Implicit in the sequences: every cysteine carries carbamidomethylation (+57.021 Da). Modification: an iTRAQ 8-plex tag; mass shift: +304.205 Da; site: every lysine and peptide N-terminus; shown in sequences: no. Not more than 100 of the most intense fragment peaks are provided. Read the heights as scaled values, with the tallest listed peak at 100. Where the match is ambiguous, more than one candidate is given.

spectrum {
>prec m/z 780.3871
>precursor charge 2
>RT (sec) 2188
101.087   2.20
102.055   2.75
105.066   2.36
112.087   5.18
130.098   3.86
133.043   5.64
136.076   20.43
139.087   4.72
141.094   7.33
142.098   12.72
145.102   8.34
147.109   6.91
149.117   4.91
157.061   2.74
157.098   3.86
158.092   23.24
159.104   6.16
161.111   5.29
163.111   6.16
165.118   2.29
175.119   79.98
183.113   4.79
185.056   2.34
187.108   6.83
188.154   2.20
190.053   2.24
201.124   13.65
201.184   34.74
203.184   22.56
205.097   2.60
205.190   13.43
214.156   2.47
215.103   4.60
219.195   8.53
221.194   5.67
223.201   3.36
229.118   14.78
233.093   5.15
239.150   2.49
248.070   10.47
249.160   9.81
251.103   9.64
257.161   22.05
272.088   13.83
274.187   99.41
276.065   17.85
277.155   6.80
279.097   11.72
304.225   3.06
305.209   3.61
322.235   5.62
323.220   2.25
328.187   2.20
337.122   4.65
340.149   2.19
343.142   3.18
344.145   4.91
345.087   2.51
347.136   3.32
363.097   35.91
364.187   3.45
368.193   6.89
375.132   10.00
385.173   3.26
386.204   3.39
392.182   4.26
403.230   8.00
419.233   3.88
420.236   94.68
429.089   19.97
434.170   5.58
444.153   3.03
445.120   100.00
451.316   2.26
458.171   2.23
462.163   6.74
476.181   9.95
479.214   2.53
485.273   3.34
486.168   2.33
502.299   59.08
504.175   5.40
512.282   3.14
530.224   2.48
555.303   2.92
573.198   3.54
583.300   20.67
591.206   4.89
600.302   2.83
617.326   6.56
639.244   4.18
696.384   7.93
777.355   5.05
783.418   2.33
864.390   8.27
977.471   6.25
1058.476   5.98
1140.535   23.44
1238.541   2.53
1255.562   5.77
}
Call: N[Deamidated]YLSCDVEVR (confidence 0.99)
Modifications: deamidation on N1
Calculated mass: 1558.7604 Da
Mass error: -0.5 ppm
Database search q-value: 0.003
Measured neutral mass: 1558.760 Da
Fragment matches: 175.119 (y1); 274.187 (y2); 403.230 (y3); 502.299 (y4); 617.326 (y5); 777.355 (y6); 864.390 (y7); 977.471 (y8); 1140.535 (y9); 420.236 (b1); 583.300 (b2); 696.384 (b3); 783.418 (b4); 1058.476 (b6); 158.092 (y1-NH3); 257.161 (y2-NH3); 386.204 (y3-NH3); 485.273 (y4-NH3); 600.302 (y5-NH3); 555.303 (a2); 183.113 (LS-H2O internal); 187.108 (DV-CO internal); 201.124 (LS internal); 215.103 (DV internal); 229.118 (VE internal); 248.070 (SC internal); 249.160 (YL-CO internal); 276.065 (CD internal); 277.155 (YL internal); 328.187 (VEV internal); 344.145 (DVE internal); 345.087 (SCD-H2O internal); 363.097 (SCD internal); 364.187 (YLS internal); 375.132 (CDV internal); 462.163 (SCDV internal); 476.181 (LSCD internal); 504.175 (CDVE internal); 102.055 (immonium E); 112.087 (immonium R-NH3); 133.043 (immonium C(cam)); 136.076 (immonium Y); 305.209 (cleaved tag)

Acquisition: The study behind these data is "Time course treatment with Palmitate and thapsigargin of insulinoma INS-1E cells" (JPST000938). The sample material stems from Rattus rattus. Experimental condition: material: INS-1E insulinoma cells; strain: INS-1E. The protease here was trypsin. Fragmentation was carried out by HCD, with LTQ Orbitrap Velos as the instrument.